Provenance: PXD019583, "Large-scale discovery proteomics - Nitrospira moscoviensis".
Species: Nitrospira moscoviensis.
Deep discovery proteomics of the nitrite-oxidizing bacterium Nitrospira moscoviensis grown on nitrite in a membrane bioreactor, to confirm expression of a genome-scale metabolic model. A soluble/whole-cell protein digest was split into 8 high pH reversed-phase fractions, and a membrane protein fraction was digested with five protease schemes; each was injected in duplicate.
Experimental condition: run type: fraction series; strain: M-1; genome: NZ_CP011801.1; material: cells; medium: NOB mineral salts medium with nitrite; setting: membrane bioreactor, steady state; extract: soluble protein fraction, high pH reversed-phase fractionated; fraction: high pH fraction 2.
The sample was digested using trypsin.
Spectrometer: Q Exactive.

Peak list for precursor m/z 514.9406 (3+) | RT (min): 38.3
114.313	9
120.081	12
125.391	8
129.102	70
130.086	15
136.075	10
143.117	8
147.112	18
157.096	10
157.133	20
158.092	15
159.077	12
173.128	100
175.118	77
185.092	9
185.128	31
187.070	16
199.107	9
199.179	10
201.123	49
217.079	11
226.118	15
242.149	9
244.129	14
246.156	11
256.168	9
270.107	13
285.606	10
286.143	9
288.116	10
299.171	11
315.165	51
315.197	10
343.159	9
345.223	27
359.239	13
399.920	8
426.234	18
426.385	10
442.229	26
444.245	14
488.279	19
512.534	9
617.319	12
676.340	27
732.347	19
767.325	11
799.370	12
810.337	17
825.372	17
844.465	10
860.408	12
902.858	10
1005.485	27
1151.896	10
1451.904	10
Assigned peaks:
y1 +R: 175.118
y2 +A: 246.156
y3 +L: 359.239
y4 +E: 488.279
y5 +E: 617.319
y6 +D: 732.347
y8 +GA: 860.408
y1-17: 158.092
b13-17^2+: 676.340
Ranked matches:
  KLLQEAGADEELAR (prob. 0.99)
Mods: none
Chemical formula: C65H111N19O24
Mass error: -3.2 ppm
Cleavages seen: 7 of 13
Protein match: Conserved exported protein (NITMOv2_1358, A0A0K2G9Y7)